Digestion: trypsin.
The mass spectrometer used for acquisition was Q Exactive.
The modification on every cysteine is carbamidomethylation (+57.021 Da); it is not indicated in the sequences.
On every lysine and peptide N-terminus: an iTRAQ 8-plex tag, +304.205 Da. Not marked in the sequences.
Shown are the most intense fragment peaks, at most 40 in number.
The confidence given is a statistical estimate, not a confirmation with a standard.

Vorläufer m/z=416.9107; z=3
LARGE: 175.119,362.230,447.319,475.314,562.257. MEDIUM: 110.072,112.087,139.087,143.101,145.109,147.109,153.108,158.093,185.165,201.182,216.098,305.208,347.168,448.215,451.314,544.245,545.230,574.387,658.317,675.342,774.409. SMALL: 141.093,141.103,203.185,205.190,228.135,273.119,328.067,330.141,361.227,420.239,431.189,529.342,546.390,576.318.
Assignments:
175.119  y_1+
347.168  y_3+
448.215  y_4+
562.257  y_5+
675.342  y_6+
774.409  y_7+
475.314  b_2+
574.387  b_3+
158.093  y_1-NH3+
273.119  y_2-NH3+
330.141  y_3-NH3+
431.189  y_4-NH3+
216.098  y_4-NH3++
544.245  y_5-H2O+
545.230  y_5-NH3+
658.317  y_6-NH3+
447.319  a_2+
546.390  a_3+
228.135  int(IN)
112.087  immonium R-NH3
Matches:
  GIVINTGDR 0.99
Modifications: only the fixed ones
Theoretical neutral mass: 1247.7141 Da
Error: -3.0 ppm
Protein: Na+/K+ ATPase alpha subunit isoform 8 (atp1a1a.4, A0A1W5IQ11)